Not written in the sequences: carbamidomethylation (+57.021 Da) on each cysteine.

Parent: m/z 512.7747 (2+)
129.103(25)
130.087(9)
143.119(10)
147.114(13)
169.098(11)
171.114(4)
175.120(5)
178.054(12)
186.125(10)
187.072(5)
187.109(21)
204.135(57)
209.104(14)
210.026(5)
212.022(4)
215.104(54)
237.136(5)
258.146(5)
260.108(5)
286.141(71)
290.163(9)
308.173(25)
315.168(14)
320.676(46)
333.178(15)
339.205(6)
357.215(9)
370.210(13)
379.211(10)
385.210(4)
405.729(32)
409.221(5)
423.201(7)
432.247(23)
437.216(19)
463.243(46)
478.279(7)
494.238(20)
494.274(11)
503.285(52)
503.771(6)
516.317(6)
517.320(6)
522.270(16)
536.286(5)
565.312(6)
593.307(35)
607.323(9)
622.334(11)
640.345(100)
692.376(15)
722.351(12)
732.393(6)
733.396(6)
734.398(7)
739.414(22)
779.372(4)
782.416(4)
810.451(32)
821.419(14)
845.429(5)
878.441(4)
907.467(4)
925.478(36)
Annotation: 147.114 -> y1; 204.135 -> y2; 333.178 -> y3; 432.247 -> y4; 503.285 -> y5; 640.345 -> y6; 320.676 -> y6^2; 739.414 -> y7; 370.210 -> y7^2; 810.451 -> y8; 405.729 -> y8^2; 925.478 -> y9; 463.243 -> y9^2; 215.104 -> b2; 286.141 -> b3; 385.210 -> b4; 522.270 -> b5; 593.307 -> b6; 692.376 -> b7; 821.419 -> b8; 878.441 -> b9; 129.103 -> y1-18; 130.087 -> y1-17; 186.125 -> y2-18; 315.168 -> y3-18; 622.334 -> y6-18; 907.467 -> y9-18; 187.109 -> a2; 258.146 -> a3; 357.215 -> a4; 494.274 -> a5; 565.312 -> a6; 503.771 -> precursor-18^2; 143.119 -> internal-AV-28; 171.114 -> internal-AV; 187.072 -> internal-DA; 209.104 -> internal-HA; 237.136 -> internal-VH; 308.173 -> internal-AVH; 379.211 -> internal-AVHA; 423.201 -> internal-DAVH; 437.216 -> internal-HAVE
Plausible peptides:
1) VDAVHAVEGK [99%]
PTMs: none | Cleavages seen: 9 of 9 | Cleavage: one end was not made by the enzyme | Order not shown by the fragments: none

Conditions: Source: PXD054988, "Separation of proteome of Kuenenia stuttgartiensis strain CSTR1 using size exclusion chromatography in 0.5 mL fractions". organism=Candidatus Kuenenia stuttgartensis. Experimental condition: run type: fraction series; strain: CSTR1; material: cell extract; extract: size exclusion fraction F17 (0.5 mL); fraction: F17. The protease here was trypsin. Fragmentation by HCD; spectra measured on Orbitrap Fusion.